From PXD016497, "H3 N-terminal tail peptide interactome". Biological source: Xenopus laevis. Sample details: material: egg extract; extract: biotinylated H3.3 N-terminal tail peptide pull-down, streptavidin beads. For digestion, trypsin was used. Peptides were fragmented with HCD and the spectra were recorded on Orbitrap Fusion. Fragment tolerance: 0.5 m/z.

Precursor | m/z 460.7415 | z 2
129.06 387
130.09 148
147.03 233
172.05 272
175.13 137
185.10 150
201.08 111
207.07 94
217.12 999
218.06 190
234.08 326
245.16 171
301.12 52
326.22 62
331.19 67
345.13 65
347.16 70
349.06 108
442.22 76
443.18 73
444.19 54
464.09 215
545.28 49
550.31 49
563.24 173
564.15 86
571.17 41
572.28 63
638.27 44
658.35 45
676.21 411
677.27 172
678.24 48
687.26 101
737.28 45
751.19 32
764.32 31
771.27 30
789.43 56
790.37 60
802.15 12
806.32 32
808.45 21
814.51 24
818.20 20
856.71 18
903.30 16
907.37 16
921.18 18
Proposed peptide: MILVDDSK
Chance of being right: 0.99
Modifications: none; Mass error: -0.0 ppm; Explained intensity: 64%; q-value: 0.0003; Precursor neutral mass: 919.468 Da; Residues the ladder does not order: none
Annotation: 129.06 -> y1-H2O; 147.03 -> y1; 217.12 -> a2; 234.08 -> y2; 245.16 -> b2; 331.19 -> y3-H2O; 349.06 -> y3; 464.09 -> y4; 545.28 -> y5-H2O; 563.24 -> y5; 564.15 -> y5 isotope; 572.28 -> b5; 658.35 -> y6-H2O; 676.21 -> y6; 677.27 -> y6 isotope; 687.26 -> b6; 771.27 -> y7-H2O; 789.43 -> y7